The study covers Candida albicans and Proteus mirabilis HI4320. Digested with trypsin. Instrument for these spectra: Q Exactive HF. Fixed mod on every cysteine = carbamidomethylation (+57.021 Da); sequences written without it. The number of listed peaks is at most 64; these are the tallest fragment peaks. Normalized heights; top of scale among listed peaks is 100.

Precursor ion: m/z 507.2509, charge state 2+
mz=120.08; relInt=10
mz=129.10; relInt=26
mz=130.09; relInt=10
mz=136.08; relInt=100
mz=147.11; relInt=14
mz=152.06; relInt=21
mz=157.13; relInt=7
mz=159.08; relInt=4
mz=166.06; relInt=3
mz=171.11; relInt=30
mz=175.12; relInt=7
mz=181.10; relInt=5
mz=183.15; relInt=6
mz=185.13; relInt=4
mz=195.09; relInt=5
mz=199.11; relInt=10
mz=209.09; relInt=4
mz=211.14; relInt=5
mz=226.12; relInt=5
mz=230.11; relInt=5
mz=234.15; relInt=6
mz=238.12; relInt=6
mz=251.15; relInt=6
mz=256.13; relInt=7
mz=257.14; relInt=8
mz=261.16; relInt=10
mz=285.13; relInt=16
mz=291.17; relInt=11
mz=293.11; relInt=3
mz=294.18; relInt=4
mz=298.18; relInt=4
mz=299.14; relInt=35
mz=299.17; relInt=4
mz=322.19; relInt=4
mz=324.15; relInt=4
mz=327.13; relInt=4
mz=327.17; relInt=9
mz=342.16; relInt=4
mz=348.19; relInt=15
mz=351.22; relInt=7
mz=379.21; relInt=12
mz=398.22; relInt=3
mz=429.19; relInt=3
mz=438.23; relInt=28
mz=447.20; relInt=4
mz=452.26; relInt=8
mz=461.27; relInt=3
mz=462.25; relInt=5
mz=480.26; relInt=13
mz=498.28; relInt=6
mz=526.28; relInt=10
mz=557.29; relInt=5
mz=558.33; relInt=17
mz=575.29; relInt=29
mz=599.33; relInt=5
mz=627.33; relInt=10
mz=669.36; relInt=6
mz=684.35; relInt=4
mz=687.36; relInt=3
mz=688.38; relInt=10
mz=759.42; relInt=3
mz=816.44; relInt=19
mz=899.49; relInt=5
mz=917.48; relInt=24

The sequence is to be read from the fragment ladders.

The precursor appears at m/z 507.2509 with charge 2+; its neutral mass is 1012.487 Da.

The y series goes from the C-terminus, and its starting value is water plus a proton (19.018):
y1 147.11: +128.09 = K
y2 261.16: +114.05 = N
y3 348.19: +87.03 = S
y4 461.27: +113.08 = L/I
y5 558.33: +97.06 = P
y6 687.36: +129.03 = E
Step from the last y ion to MH+: 326.13 = tentatively Y + Y

Result: <gap 326.13>EPLSNK, incomplete where a mass is shown. Read L as L or I.

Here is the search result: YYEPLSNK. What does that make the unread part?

326.13 = YY (calculated 326.127)
The peptide's calculated mass is 1012.487 Da.

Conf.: confident, 99%
Fragment matches: 136.08 immonium Y, 299.14 a2, 129.10 y1-H2O, 558.33 y5, 348.19 y3, 147.11 y1, 130.09 y1-NH3, 261.16 y2, 669.36 y6-H2O, 298.18 int PLS, 461.27 y4, 687.36 y6